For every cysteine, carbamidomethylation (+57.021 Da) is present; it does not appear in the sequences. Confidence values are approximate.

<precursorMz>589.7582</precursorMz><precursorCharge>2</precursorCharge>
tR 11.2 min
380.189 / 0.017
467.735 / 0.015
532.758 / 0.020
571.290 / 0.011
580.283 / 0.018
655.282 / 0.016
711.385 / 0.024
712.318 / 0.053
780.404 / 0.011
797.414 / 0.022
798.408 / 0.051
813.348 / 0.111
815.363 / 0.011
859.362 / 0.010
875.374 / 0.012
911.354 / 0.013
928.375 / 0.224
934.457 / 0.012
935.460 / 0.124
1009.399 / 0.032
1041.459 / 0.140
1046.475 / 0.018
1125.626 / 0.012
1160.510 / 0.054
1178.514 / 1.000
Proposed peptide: HIDTGMGYER
Probability: 99%
Elemental formula: C49H75N15O17S
Mass error: -14.2 ppm
Explained intensity: 75%
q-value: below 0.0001
Protein match: Alanine--tRNA ligase (ALA1, A0A9W4U9F2)
Neutral mass: 1177.502 Da
Residues the ladder does not order: T4-M6, G7-Y8, E9-R10
Fragment assignments: b6 at 655.282, y7 at 813.348, b8 at 875.374, y8-17 at 911.354, y8 at 928.375, y9 at 1041.459, precursor at 1178.514

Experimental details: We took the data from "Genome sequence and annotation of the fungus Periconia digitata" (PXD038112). Sample origin: Periconia digitata. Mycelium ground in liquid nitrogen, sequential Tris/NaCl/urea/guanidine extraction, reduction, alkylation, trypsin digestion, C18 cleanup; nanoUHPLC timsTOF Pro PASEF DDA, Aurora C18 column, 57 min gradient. Conditions of this sample: strain: Y3 (CNCM I-4278); material: mycelium. The peptides come from proteins digested with trypsin. These spectra were measured on timsTOF Pro.